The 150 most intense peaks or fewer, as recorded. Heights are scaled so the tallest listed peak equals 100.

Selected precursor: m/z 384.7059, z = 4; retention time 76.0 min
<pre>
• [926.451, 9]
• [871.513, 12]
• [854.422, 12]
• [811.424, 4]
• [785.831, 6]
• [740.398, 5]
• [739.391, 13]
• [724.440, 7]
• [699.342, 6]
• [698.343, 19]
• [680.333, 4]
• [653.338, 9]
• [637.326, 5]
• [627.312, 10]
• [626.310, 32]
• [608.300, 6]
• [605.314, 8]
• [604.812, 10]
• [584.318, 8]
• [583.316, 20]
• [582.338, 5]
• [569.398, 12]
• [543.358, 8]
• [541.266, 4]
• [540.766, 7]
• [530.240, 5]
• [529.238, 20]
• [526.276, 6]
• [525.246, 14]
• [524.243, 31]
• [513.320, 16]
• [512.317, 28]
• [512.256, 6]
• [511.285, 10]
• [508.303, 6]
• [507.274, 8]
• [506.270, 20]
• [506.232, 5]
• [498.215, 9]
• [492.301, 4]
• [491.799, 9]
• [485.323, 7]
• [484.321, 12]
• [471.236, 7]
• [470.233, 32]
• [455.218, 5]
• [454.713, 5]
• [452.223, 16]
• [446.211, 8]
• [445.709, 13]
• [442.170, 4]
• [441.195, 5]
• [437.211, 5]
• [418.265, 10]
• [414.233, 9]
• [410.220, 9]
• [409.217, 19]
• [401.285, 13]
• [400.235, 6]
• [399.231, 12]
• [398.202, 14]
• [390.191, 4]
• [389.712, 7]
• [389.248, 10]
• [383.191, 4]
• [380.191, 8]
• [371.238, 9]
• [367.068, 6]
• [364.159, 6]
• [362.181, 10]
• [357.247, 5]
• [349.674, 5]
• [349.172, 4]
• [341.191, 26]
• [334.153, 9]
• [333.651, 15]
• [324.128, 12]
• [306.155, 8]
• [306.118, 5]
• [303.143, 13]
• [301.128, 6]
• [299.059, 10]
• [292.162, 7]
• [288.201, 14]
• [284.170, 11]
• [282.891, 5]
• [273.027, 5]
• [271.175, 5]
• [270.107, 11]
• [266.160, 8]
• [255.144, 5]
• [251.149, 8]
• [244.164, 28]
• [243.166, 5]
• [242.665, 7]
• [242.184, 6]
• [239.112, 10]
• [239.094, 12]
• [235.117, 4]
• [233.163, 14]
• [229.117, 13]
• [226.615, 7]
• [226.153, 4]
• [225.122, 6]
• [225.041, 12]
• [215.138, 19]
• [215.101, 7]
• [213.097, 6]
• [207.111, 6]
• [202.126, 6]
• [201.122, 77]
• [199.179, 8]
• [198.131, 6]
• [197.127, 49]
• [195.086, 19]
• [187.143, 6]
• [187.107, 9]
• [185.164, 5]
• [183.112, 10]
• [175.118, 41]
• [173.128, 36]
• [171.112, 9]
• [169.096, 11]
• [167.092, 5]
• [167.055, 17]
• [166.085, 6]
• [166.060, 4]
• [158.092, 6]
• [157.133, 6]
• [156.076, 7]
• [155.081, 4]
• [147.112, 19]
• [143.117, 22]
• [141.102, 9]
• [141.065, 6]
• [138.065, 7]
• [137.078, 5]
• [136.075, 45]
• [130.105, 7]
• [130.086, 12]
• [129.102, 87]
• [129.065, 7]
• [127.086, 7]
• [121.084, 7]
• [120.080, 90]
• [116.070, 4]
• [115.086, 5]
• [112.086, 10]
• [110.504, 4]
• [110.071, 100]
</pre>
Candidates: {"VDIKGPDLDIEGHK": "99%"}
Mods: none | Precursor mass error: -3.0 ppm | Bonds covered: 12 of 13 | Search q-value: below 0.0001 | Protein's organism: Sparus aurata | Order not shown by the fragments: V1-D2
Marked peaks: 110.071 H immonium, 129.102 y1-H2O, 130.086 y1-NH3, 130.105 y1-H2O iso1, 147.112 y1, 187.107 a2, 215.101 b2, 226.615 y4-H2O++, 266.160 y2-H2O, 270.107 int(GPD), 284.170 y2, 292.162 y5++, 306.118 int(EGH-H2O), 324.128 int(EGH), 341.191 y3, 349.674 y6++, 383.191 int(GPDL), 398.202 int(KGPD), 414.233 int(DIKG), 437.211 int(IEGH), 441.195 int(PDLD), 452.223 y4-H2O, 455.218 y8-NH3++, 470.233 y4, 471.236 y4 iso1, 512.256 y9++, 540.766 y10++, 541.266 y10++ iso1, 583.316 y5, 584.318 y5 iso1, 604.812 y11++, 605.314 y11++ iso1, 680.333 y6-H2O, 698.343 y6, 699.342 y6 iso1, 811.424 y7, 926.451 y8

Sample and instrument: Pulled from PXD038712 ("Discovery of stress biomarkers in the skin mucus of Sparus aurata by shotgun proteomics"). Sample source (organism): Sparus aurata. Experimental condition: material: skin mucus; treatment: hypoxia. The digestion used trypsin. The instrument used was Q Exactive.